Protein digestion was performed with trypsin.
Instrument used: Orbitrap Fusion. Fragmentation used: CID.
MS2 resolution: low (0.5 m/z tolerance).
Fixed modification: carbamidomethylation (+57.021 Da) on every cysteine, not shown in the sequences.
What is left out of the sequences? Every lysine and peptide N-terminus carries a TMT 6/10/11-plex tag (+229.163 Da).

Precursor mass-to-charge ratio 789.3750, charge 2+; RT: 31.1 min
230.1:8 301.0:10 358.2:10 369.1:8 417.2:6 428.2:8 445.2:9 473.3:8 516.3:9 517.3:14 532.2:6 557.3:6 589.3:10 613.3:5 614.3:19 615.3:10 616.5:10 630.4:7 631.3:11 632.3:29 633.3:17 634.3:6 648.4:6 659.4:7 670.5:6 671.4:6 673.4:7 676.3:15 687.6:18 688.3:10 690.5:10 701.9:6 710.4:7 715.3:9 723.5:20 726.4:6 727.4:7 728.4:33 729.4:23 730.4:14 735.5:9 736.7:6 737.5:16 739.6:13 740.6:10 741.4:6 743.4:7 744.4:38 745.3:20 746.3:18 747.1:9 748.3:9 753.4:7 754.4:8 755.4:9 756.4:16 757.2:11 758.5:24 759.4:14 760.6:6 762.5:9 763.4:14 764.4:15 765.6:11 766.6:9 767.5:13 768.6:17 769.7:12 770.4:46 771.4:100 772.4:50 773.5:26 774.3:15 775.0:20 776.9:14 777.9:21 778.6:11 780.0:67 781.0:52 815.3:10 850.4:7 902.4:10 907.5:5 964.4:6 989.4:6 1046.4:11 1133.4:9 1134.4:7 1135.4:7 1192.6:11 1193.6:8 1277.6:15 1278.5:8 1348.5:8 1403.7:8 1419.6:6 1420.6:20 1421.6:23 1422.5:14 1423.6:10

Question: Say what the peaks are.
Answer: y7 (557.3), y8 (614.3), y9 (671.4), y10 (728.4), y11 (815.3), y12 (902.4), y13 (989.4), y14 (1046.4), y15 (1133.4), y17 (1277.6), b1 (301.0), b2 (358.2), b3 (445.2), b4 (532.2), b5 (589.3), b6 (676.3), b7 (763.4), b8 (850.4), b9 (907.5), b10 (964.4), b14 (1192.6), b17 (1403.7), y4-NH3 (369.1), y10-H2O (710.4), a3 (417.2), a6 (648.4), a7 (735.5), precursor-H2O^2+ (780.0), y8 isotope (615.3), y15 isotope (1134.4), b14 isotope (1193.6), y17 isotope (1278.5)

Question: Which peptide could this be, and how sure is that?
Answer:
1. AGSSGSSSGGGGGGPGGR (99%)

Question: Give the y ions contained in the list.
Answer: y7, y8, y9, y10, y11, y12, y13, y14, y15 and y17.

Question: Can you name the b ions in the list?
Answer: b1, b2, b3, b4, b5, b6, b7, b8, b9, b10, b14 and b17.

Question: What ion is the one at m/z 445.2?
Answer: The identity of the m/z 445.2 peak is b3: the first 3 residues (AGS), charge 1+.